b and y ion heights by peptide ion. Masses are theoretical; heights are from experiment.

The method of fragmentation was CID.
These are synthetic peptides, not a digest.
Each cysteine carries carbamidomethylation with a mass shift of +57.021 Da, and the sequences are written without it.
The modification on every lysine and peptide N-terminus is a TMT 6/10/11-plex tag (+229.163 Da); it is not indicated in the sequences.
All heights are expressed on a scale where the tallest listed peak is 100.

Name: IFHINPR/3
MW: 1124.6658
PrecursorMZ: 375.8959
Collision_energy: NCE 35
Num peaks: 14
175.119 11 y1
250.153 8 y4²⁺
272.172 34 y2
314.194 85 b3²⁺
318.682 12 y5²⁺
343.254 8 b1
386.215 69 y3
392.217 3 y6²⁺
427.758 19 b5²⁺
476.284 1 b6²⁺
490.323 91 b2
499.299 100 y4
627.382 50 b3
636.358 2 y5

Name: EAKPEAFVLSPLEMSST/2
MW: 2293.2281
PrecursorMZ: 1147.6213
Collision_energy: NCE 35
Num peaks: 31
359.213 2 b1
425.170 1 y4
430.250 3 b2
665.892 32 b8²⁺
667.297 3 y6
722.434 41 b9²⁺
764.349 25 y7
765.950 80 b10²⁺
787.508 32 b3
814.477 5 b11²⁺
851.382 12 y8
871.019 30 b12²⁺
935.540 100 b13²⁺
964.466 3 y9
1001.060 58 b14²⁺
1013.603 17 b5
1044.576 41 b15²⁺
1063.534 2 y10
1084.640 13 b6
1088.092 20 b16²⁺
1210.602 2 y11
1231.709 19 b7
1281.640 2 y12
1330.777 35 b8
1443.861 56 b9
1507.735 8 y14
1530.893 53 b10
1741.030 4 b12
1864.993 1 y15
1870.073 1 b13
1936.030 1 y16

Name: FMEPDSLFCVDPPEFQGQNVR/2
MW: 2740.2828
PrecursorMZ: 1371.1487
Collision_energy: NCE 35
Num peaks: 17
508.279 1 b2
637.322 7 b3
848.437 4 y7
849.401 13 b5
936.433 2 b6
977.480 2 y8
1049.517 3 b7
1074.533 1 y9
1171.585 100 y10
1196.586 4 b8
1286.612 2 y11
1455.685 3 b10
1545.711 1 y13
1570.712 70 b11
1692.780 1 y14
1892.896 3 y16
1893.860 3 b14

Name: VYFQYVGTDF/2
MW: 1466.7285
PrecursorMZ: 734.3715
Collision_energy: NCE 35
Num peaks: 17
281.113 14 y2
329.239 4 b1
382.161 4 y3
439.182 41 y4
492.302 7 b2
538.251 45 y5
639.370 9 b3
701.314 34 y6
767.429 27 b4
829.373 5 y7
930.492 64 b5
976.441 5 y8
1029.561 100 b6
1086.582 12 b7
1139.504 4 y9
1187.630 20 b8
1302.657 9 b9

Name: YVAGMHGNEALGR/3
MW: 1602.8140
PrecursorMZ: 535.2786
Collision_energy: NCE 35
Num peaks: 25
175.119 2 y1
232.140 3 y2
345.224 5 y3
393.234 4 b1
416.262 20 y4
427.217 56 y8²⁺
444.734 35 b6²⁺
473.244 19 b7²⁺
492.302 8 b2
521.248 11 y10²⁺
530.266 3 b8²⁺
545.304 10 y5
556.767 4 y11²⁺
563.339 7 b3
594.787 23 b9²⁺
606.301 4 y12²⁺
620.361 36 b4
630.306 20 b10²⁺
659.347 26 y6
686.848 7 b11²⁺
715.358 9 b12²⁺
716.369 100 y7
751.401 81 b5
853.427 9 y8
888.460 1 b6

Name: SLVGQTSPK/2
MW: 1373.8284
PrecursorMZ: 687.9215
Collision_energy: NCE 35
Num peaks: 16
317.202 27 b1
376.276 21 y1
430.286 57 b2
473.328 95 y2
529.355 80 b3
560.361 34 y3
586.376 23 b4
661.408 43 y4
714.435 35 b5
789.467 14 y5
815.482 29 b6
846.488 100 y6
902.514 48 b7
945.557 42 y7
999.567 2 b8
1058.641 16 y8

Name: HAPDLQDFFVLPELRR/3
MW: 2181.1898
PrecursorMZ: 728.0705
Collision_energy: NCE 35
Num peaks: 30
325.677 7 b4²⁺
335.703 4 y5²⁺
367.229 14 b1
392.245 4 y6²⁺
438.266 21 b2
444.304 4 y3
446.248 7 b6²⁺
503.761 57 b7²⁺
515.314 4 y8²⁺
573.347 4 y4
577.296 32 b8²⁺
588.848 89 y9²⁺
646.362 7 y10²⁺
650.346 50 b4
670.399 25 y5
700.364 25 b10²⁺
710.391 7 y11²⁺
763.430 7 b5
766.933 100 y12²⁺
783.484 11 y6
824.446 4 y13²⁺
869.954 4 b13²⁺
872.973 39 y14²⁺
882.552 7 y7
891.489 7 b6
908.491 32 y15²⁺
1004.546 25 b15²⁺
1006.516 29 b7
1176.689 7 y9
1300.652 7 b9

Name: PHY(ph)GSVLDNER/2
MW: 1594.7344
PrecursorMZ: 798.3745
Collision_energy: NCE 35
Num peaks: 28
304.162 6 y2
373.196 2 y6²⁺
416.712 5 y7²⁺
418.204 69 y3
426.186 2 b5²⁺
445.222 3 y8²⁺
464.282 16 b2
475.720 5 b6²⁺
532.262 6 b7²⁺
533.231 18 y4
566.737 4 y9²⁺
589.776 9 b8²⁺
635.267 18 y10²⁺
646.315 30 y5
707.312 23 b3
711.319 24 b10²⁺
745.384 65 y6
764.333 13 b4
832.416 6 y7
851.365 6 b5
889.437 14 y8
950.433 17 b6
1063.517 25 b7
1132.467 12 y9
1178.544 100 b8
1269.526 8 y10
1292.587 6 b9
1421.630 25 b10

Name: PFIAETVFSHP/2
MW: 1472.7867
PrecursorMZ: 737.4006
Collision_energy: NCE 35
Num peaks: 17
253.130 5 y2
340.162 5 y3
344.177 5 y6²⁺
474.291 5 b2
487.230 11 y4
586.298 3 y5
587.375 16 b3
658.413 18 b4
679.869 82 b10²⁺
687.346 13 y6
787.455 24 b5
887.426 5 y8
888.503 29 b6
987.571 50 b7
1000.510 3 y9
1134.640 66 b8
1221.672 100 b9

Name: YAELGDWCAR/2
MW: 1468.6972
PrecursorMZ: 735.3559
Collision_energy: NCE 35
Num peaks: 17
393.234 11 b1
406.187 1 y3
464.271 9 b2
539.243 4 y9²⁺
592.266 100 y4
593.313 40 b3
706.397 12 b4
707.293 7 y5
763.419 4 b5
764.314 8 y6
877.398 21 y7
878.446 96 b6
1006.441 7 y8
1064.525 5 b7
1077.478 16 y9
1224.556 4 b8
1295.593 4 b9

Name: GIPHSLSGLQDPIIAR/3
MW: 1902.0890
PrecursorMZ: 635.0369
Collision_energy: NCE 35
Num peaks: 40
246.156 4 y2
287.192 5 b1
317.697 22 b4²⁺
359.240 5 y3
361.213 42 b5²⁺
400.276 29 b2
406.735 3 y7²⁺
417.755 18 b6²⁺
461.271 30 b7²⁺
463.277 2 y8²⁺
472.324 4 y4
489.782 48 b8²⁺
491.788 2 y9²⁺
497.328 9 b3
546.324 50 b9²⁺
569.377 100 y5
591.846 7 y11²⁺
610.353 40 b10²⁺
667.867 79 b11²⁺
684.404 35 y6
703.891 3 y13²⁺
716.393 7 b12²⁺
721.419 4 b5
752.418 3 y14²⁺
772.935 10 b13²⁺
808.960 2 y15²⁺
812.462 50 y7
829.477 13 b14²⁺
834.503 4 b6
864.996 7 b15²⁺
921.536 2 b7
925.547 15 y8
978.557 2 b8
982.568 31 y9
1069.600 34 y10
1091.641 2 b9
1182.684 6 y11
1219.700 5 b10
1269.716 4 y12
1334.727 1 b11

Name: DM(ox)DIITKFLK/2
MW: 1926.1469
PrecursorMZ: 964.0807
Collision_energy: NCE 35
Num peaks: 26
345.197 19 b1
376.276 50 y1
489.360 26 y2
492.233 5 b2
547.871 14 y5²⁺
604.413 9 y6²⁺
607.260 52 b3
636.428 34 y3
646.370 5 b7²⁺
660.955 93 y7²⁺
718.468 10 y8²⁺
719.904 14 b8²⁺
720.344 22 b4
776.446 29 b9²⁺
791.986 78 y9²⁺
833.428 26 b5
934.475 22 b6
993.686 26 y4
1094.734 57 y5
1207.818 40 y6
1291.733 10 b7
1320.902 100 y7
1435.929 7 y8
1438.802 9 b8
1551.886 16 b9
1582.964 5 y9